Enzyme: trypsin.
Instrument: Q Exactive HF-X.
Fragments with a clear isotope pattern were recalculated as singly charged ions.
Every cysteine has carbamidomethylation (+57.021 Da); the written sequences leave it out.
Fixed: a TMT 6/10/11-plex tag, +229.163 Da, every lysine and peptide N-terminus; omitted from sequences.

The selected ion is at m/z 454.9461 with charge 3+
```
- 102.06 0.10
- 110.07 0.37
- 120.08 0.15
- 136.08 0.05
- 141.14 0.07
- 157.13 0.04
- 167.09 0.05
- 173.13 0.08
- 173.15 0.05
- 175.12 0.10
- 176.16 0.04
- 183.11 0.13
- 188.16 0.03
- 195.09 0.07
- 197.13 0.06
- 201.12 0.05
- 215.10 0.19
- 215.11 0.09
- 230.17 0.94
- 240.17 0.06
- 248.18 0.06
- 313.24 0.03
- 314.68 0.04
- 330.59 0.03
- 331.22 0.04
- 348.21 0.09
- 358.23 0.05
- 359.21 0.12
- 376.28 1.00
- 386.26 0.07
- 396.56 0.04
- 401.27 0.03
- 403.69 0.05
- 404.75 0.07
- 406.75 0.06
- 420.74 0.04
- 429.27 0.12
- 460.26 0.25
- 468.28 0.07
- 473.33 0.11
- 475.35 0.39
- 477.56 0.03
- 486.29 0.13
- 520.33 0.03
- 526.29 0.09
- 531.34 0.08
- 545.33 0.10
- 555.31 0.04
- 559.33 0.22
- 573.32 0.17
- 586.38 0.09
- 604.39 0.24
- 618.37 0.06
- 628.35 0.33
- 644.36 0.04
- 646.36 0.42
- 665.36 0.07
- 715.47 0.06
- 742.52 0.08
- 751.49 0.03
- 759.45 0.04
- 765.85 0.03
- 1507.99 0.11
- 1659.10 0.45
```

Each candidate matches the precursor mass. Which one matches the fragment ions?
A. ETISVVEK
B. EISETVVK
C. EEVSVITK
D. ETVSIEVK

D (ETVSIEVK). The counts of b and y ions that match are 5 for A, 4 for B, 2 for C and 8 for D.

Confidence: 99%
Labelled peaks: y1 (376.28), y2 (475.35), y3 (604.39), b1 (359.21), b2 (460.26), b3 (559.33), b4 (646.36), b5 (759.45), y3-H2O (586.38), b4-H2O (628.35), a1 (331.22), a3 (531.34), a4 (618.37), imm(E) (102.06), intact tag (230.17)